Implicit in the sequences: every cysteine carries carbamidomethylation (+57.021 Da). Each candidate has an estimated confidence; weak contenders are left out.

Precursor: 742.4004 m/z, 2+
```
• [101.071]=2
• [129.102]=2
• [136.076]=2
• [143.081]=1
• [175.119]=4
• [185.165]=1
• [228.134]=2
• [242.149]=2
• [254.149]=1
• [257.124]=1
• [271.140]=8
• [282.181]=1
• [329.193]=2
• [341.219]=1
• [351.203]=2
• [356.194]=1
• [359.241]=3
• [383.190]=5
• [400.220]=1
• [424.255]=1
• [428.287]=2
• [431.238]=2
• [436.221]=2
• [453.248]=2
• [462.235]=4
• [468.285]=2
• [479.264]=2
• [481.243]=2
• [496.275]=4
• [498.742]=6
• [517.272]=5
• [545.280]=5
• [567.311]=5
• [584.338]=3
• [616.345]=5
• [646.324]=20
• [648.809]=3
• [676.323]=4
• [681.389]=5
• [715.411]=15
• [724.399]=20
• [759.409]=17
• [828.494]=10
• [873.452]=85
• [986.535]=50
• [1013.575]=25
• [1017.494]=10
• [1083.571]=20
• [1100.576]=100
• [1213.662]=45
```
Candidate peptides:
1. AAQLNINLTNGQAR [confident]
Molecular formula: C61H106N22O21; Calculated mass: 1482.7903 Da; Precursor error: -2.7 ppm; Bond coverage: 10 of 13; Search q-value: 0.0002; Precursor neutral mass: 1482.786 Da; Order taken from the database: G11-A13
Peaks accounted for:
```
• [101.071]=2 [imm Q]
• [129.102]=2 [n/a]
• [136.076]=2 [n/a]
• [143.081]=1 [b2]
• [175.119]=4 [y1]
• [185.165]=1 [n/a]
• [228.134]=2 [internal LN]
• [242.149]=2 [internal QL]
• [254.149]=1 [n/a]
• [257.124]=1 [internal GQA]
• [271.140]=8 [b3]
• [282.181]=1 [n/a]
• [329.193]=2 [n/a]
• [341.219]=1 [internal LNI]
• [351.203]=2 [n/a]
• [356.194]=1 [internal QLN]
• [359.241]=3 [n/a]
• [383.190]=5 [n/a]
• [400.220]=1 [n/a]
• [424.255]=1 [n/a]
• [428.287]=2 [n/a]
• [431.238]=2 [y4]
• [436.221]=2 [n/a]
• [453.248]=2 [n/a]
• [462.235]=4 [n/a]
• [468.285]=2 [n/a]
• [479.264]=2 [n/a]
• [481.243]=2 [b5-NH3]
• [496.275]=4 [n/a]
• [498.742]=6 [n/a]
• [517.272]=5 [n/a]
• [545.280]=5 [y5]
• [567.311]=5 [n/a]
• [584.338]=3 [n/a]
• [616.345]=5 [n/a]
• [646.324]=20 [y6]
• [648.809]=3 [n/a]
• [676.323]=4 [n/a]
• [681.389]=5 [n/a]
• [715.411]=15 [n/a]
• [724.399]=20 [n/a]
• [759.409]=17 [y7]
• [828.494]=10 [n/a]
• [873.452]=85 [y8]
• [986.535]=50 [y9]
• [1013.575]=25 [n/a]
• [1017.494]=10 [n/a]
• [1083.571]=20 [n/a]
• [1100.576]=100 [y10]
• [1213.662]=45 [y11]
```

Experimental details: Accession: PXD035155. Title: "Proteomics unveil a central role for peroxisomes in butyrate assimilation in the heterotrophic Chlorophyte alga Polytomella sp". Organism: Polytomella sp. SAG 198.80. Conditions of this sample: strain: SAG 198.80; material: cells; medium: HAP medium with acetate (1 gC/L); time: exponential growth phase. Protein cleavage by trypsin. The mass spectrometer used for acquisition was Q Exactive HF.